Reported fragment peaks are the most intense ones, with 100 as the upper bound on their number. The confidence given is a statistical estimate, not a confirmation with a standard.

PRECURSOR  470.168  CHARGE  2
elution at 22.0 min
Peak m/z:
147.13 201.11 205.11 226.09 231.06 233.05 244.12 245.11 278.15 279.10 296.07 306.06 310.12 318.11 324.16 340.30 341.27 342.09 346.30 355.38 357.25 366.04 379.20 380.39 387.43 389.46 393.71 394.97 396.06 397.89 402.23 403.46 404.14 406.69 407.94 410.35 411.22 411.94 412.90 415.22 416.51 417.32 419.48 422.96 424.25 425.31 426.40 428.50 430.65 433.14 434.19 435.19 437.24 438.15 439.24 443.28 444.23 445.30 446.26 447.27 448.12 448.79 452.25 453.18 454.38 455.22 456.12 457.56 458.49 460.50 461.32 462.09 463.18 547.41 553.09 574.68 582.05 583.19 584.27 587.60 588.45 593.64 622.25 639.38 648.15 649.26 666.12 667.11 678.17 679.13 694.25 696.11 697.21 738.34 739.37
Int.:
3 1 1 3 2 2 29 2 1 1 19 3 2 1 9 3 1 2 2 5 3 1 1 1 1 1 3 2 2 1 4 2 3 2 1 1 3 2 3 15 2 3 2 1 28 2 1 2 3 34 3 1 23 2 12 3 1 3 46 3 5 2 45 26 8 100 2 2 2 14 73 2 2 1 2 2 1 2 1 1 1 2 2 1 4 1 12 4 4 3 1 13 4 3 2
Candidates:
* DDSPDLPK, carrying an iron(III) ion in place of three protons (+52.911 Da) at an undetermined site (prob. 0.90)
Source protein: Albumin (ALB, P02769)
Residues: 131-138
Peak assignments: {"461.32": "prec-H2O^2", "244.12": "y2", "415.22": "b4", "696.11": "b6", "697.21": "b6 13C", "678.17": "b6-H2O", "147.13": "y1", "357.25": "y3", "226.09": "y2-H2O"}

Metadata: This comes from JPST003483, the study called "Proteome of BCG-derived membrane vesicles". The material is from Mycobacterium tuberculosis variant bovis BCG. The sample: strain: BCG; material: membrane vesicles; extract: SDS-PAGE in-gel tryptic digest. The proteins had been digested by trypsin. For these measurements the instrument was LTQ Orbitrap Velos Pro. MS2 resolution: low (0.5 m/z tolerance).